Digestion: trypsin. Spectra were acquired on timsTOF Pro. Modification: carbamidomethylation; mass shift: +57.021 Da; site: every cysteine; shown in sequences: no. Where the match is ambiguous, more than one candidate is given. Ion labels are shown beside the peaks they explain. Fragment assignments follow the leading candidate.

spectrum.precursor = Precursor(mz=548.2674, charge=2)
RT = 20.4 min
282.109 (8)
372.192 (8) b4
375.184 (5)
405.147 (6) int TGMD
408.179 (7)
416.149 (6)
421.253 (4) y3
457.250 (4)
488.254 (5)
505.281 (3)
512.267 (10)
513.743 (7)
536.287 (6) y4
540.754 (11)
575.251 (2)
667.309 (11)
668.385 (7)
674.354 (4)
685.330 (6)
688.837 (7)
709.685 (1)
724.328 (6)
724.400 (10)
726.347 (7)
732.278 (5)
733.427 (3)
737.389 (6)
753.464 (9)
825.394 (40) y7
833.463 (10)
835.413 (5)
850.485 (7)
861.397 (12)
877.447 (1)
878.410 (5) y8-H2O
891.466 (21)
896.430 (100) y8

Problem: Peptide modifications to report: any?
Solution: Negative.

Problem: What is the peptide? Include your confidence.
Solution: AQATGMDVFR
Assignment confidence: 98%